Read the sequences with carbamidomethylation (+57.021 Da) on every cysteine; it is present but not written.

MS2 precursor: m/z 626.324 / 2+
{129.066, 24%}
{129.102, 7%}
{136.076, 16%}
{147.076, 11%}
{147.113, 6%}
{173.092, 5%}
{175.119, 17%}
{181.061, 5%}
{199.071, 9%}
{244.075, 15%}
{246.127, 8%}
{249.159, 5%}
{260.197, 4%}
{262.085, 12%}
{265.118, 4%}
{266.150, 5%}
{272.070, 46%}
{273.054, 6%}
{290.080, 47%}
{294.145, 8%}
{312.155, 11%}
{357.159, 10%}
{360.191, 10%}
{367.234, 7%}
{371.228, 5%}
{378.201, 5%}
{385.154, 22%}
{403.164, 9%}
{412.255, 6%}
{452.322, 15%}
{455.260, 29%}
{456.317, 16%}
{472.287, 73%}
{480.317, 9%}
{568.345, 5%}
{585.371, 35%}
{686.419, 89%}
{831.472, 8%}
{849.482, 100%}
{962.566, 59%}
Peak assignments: 136.076 -> imm(Y), 175.119 -> y1, 262.085 -> a2, 265.118 -> int(YT), 272.070 -> b2-H2O, 290.080 -> b2, 360.191 -> int(LYT-H2O), 378.201 -> int(LYT), 385.154 -> b3-H2O, 403.164 -> b3, 455.260 -> y4-NH3, 472.287 -> y4, 568.345 -> y5-NH3, 585.371 -> y5, 686.419 -> y6, 831.472 -> y7-H2O, 849.482 -> y7, 962.566 -> y8
Likeliest peptide: ECLYTLPSLR [99%]
Modifications: only the fixed ones; Calculated mass: 1250.6329 Da; Intensity explained: 75%; Cleavages seen: 6 of 9; Protein match: Protein flightless-1 homolog (FLII, Q13045); Protein positions: 240-249; Observed mass: 1250.633 Da

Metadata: Taxonomy: Homo sapiens. Conditions of this sample: clinical group: histologically normal; time: adult; material: CD4+ T cells; extract: basic reversed-phase peptide fractionation; method: basic reversed-phase fractionation, LTQ Orbitrap Elite; fraction: 22. Spectra were acquired by HCD fragmentation.